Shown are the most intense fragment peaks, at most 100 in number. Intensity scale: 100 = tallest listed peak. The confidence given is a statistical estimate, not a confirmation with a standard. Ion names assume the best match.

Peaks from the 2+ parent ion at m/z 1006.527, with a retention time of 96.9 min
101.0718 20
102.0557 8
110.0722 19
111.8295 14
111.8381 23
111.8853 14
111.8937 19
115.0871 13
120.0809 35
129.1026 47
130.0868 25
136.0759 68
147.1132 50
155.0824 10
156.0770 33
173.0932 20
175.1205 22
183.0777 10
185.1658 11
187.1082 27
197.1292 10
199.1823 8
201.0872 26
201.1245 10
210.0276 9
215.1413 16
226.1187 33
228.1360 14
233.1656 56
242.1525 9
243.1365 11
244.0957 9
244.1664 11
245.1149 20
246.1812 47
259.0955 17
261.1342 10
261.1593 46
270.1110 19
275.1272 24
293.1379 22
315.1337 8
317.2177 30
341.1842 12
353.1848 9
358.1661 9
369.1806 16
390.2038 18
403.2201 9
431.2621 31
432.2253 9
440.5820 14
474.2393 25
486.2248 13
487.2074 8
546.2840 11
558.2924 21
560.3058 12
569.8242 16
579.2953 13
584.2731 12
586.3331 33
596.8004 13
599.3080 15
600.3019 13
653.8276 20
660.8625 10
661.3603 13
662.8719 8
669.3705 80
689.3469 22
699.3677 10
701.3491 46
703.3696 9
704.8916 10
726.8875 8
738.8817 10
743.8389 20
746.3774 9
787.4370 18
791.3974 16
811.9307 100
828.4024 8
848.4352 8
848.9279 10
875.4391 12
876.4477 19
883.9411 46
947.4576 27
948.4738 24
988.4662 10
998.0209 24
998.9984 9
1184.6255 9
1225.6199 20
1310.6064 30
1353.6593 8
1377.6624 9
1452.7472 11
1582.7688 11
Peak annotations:
| m/z | ion |
|---|---|
| 101.07 | immonium Q |
| 102.06 | immonium E |
| 120.08 | immonium F |
| 129.10 | y1-H2O |
| 130.09 | y1-NH3 |
| 147.11 | y1 |
| 233.17 | a2 |
| 246.18 | y2 |
| 261.16 | b2 |
| 317.22 | y3 |
| 390.20 | b3 |
| 431.26 | y4 |
| 560.31 | y5 |
| 699.37 | y12 2+ |
| 726.89 | b12 2+ |
| 787.44 | y7 |
| 791.40 | b13 2+ |
| 811.93 | y14 2+ |
| 848.44 | b14 2+ |
| 875.44 | b15-NH3 2+ |
| 876.45 | y15 2+ |
| 883.94 | b15 2+ |
| 998.02 | prec-NH3 2+ |
| 1225.62 | b10 |
| 1353.66 | b11 |
| 1452.75 | b12 |
Possible identities:
#1 FIEPQPIREDQVENAVK: 99%
Modifications: none; Molecular formula: C89H142N24O29; Calculated monoisotopic mass: 2011.0375 Da; Share of listed intensity explained: 36%; Bonds covered: 10 of 16; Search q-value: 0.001; Residues whose order the peaks leave open: F1-I2, P4-Q5, P6-D10

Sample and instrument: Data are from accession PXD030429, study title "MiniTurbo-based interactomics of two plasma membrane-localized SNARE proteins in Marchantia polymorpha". This one is from Marchantia polymorpha. The proteins underwent trypsin digestion. Setup: Q Exactive, HCD.